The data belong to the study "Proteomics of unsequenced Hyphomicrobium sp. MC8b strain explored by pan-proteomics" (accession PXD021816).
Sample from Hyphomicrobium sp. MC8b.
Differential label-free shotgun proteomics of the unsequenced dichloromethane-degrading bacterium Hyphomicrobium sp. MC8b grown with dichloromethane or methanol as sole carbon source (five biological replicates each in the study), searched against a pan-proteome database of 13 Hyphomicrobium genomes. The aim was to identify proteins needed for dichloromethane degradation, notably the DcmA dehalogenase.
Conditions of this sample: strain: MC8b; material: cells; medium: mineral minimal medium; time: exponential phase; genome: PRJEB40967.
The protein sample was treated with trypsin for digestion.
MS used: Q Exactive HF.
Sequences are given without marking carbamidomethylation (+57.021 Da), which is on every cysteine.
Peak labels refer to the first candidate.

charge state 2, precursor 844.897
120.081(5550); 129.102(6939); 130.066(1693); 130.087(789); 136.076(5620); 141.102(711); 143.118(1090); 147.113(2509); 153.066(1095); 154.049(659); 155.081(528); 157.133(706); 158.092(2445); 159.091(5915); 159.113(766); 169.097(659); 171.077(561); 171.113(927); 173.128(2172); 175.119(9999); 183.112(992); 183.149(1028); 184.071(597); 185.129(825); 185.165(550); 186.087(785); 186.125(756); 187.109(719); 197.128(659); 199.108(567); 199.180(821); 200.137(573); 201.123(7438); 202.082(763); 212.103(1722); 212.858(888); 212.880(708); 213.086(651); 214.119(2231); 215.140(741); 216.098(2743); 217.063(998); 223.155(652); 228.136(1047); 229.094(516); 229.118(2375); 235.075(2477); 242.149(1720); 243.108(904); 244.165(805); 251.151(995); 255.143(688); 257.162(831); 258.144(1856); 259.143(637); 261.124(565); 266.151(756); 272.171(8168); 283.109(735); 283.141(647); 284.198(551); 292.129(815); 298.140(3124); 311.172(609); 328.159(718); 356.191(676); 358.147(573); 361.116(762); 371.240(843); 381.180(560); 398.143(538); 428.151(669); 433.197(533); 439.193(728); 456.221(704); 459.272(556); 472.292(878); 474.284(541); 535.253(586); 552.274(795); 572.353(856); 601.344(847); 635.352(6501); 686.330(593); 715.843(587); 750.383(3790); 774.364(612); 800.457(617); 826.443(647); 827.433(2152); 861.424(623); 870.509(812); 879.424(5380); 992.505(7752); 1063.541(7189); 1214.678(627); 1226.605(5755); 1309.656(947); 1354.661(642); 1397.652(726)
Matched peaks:
175.119: y1 +R
272.171: y2 +P
371.240: y3 +V
472.292: y4 +T
635.352: y5 +Y
750.383: y6 +D
879.424: y7 +E
992.505: y8 +L
1063.541: y9 +A
1226.605: y10 +Y
229.118: b2 +DL
158.092: y1-NH3
255.143: y2-NH3
298.140: b3-H2O
201.123: a2
157.133: AL-CO internal
185.129: AL internal
197.128: VP internal
217.063: SM[+15.9949]-H2O internal
235.075: SM[+15.9949] internal
136.076: imm. Y
Best match: DLSM[+15.9949]YALEDYTVPR
Confidence: almost certain
Chemical formula: C74H113N17O26S
Matched intensity: 50%
Cleavages seen: 11 of 13
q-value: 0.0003
Measured neutral mass: 1687.779 Da